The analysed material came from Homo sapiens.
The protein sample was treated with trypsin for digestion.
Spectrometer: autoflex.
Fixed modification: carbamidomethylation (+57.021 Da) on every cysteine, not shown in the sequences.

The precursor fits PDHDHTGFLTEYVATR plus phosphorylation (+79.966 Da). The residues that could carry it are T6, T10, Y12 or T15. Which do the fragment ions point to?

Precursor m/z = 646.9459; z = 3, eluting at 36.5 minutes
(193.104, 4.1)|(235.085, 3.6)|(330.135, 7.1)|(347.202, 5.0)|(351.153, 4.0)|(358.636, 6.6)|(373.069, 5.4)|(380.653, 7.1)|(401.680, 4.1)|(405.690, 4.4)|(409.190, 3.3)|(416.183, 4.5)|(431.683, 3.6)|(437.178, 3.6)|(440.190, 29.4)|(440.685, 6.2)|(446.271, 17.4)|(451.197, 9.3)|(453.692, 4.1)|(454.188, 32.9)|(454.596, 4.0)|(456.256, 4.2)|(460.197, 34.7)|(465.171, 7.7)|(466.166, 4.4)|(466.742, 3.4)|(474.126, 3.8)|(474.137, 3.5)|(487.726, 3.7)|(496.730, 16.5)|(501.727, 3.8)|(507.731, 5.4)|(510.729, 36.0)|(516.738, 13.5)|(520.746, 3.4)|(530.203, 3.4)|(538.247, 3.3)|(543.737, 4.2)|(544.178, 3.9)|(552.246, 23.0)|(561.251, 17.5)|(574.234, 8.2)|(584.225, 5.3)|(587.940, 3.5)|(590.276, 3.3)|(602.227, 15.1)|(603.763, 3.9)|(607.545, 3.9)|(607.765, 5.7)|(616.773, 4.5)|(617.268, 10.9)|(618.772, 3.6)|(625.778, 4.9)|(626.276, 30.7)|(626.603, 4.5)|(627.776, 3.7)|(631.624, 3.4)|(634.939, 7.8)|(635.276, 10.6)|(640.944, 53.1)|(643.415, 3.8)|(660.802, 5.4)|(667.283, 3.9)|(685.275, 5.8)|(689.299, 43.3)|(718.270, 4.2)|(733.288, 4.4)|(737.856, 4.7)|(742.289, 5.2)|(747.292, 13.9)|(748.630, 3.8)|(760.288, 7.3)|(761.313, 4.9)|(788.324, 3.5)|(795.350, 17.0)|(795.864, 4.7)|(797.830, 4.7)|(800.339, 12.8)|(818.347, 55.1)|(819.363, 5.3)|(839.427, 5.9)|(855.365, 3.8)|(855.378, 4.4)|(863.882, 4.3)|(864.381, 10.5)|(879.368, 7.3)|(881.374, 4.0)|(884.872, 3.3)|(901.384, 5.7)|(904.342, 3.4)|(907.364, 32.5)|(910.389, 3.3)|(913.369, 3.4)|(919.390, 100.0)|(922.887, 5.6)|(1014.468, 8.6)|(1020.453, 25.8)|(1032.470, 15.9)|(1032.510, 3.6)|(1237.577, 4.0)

The modified site is Y12, giving PDHDHTGFLTEY[Phospho]VATR. Agreement with b10(2+) at 561.251, y5 at 689.299 and y6 at 818.347 is found for Y12 but not for T10. With the modification on Y12 there is a fit to y3 at 347.202, y4 at 446.271 and b12(2+) at 747.292; with it on T15 there is not. The evidence from y5 at 689.299, y6 at 818.347 and y7 at 919.390 fits Y12 and not T6.

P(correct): 99%
Identified fragments:
919.390,y7
818.347,y6
640.944,precursor-H2O(3+)
689.299,y5
510.729,b9(2+)
460.197,y7(2+)
454.188,b8(2+)
907.364,b8
1020.453,b9
552.246,b10-H2O(2+)
561.251,b10(2+)
446.271,y4
795.350,y13(2+)
1032.470,y8
602.227,b5
747.292,b12(2+)
516.738,y8(2+)
800.339,y6-H2O
451.197,y7-H2O(2+)
1014.468,y8-H2O
574.234,a5
465.171,b4
879.368,a8
760.288,b7
380.653,b7(2+)
685.275,b6-H2O
901.384,y7-H2O
507.731,y8-H2O(2+)
660.802,y11-NH3(2+)
584.225,b5-H2O
742.289,b7-H2O
347.202,y3
625.778,b11(2+)
616.773,b11-H2O(2+)
863.882,y14(2+)
474.126,internal TEY[Phospho]
855.365,y14-NH3(2+)
501.727,b9-H2O(2+)
437.178,a4
590.276,y9(2+)